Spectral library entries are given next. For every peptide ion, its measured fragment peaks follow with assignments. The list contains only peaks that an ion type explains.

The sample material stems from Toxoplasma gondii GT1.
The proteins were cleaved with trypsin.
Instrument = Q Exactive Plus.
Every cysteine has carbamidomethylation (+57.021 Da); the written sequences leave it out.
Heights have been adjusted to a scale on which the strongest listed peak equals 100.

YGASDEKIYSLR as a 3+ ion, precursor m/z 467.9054
1110.571; 3 = y9
1023.546; 3 = y8
908.518; 5 = y7
779.475; 10 = y6
651.381; 29 = y5
619.821; 29 = y11 2+
610.814; 3 = y11-H2O 2+
591.310; 8 = y10 2+
555.793; 10 = y9 2+
546.784; 2 = y9-H2O 2+
538.297; 35 = y4
512.275; 3 = y8 2+
454.761; 4 = y7 2+
445.758; 6 = y7-H2O 2+
390.242; 3 = y6 2+
375.235; 11 = y3
358.209; 2 = y3-NH3
332.108; 2 = int. SDE
331.125; 2 = int. GASD
288.203; 2 = y2
258.145; 2 = int. EK
240.134; 9 = int. EK-H2O
221.092; 14 = b2
216.097; 2 = int. GAS
203.066; 3 = int. SD
201.123; 6 = int. SL
193.097; 6 = a2
175.119; 17 = y1
173.128; 32 = int. SL-CO
158.092; 3 = y1-NH3
136.075; 100 = immonium Y
129.066; 5 = int. GA
102.055; 2 = immonium E
101.071; 8 = int. GA-CO
Confidence: 99%